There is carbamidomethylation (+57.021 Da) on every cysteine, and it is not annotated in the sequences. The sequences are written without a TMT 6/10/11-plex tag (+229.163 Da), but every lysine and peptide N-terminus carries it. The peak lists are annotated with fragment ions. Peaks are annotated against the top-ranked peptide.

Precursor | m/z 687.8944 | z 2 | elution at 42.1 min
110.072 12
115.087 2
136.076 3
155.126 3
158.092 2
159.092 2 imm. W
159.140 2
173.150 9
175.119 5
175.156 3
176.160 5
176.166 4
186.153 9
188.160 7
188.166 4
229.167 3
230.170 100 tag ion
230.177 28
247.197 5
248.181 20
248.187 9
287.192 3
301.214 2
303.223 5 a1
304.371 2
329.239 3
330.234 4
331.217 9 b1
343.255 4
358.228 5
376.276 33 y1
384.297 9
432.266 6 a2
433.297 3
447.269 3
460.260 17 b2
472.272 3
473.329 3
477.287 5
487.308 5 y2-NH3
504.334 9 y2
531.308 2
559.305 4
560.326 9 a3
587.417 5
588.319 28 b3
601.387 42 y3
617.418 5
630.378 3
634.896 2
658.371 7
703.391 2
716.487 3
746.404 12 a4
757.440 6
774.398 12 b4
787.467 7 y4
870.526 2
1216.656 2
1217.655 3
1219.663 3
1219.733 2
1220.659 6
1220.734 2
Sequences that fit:
#1 TEQWPQK | 99%
Calculated monoisotopic mass: 1373.7709 Da
Intensity explained: 55%
Backbone bonds with an ion: 6 of 6
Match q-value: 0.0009
Protein match: Mediator of RNA polymerase II transcription subunit 25 (MED25, Q71SY5)

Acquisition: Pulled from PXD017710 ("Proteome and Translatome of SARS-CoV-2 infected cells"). Sample organism: Homo sapiens. The sample: run type: fraction series; material: cells; fraction: 5. Cleavage enzyme: trypsin. Mass spectrometer Q Exactive HF, fragmentation HCD.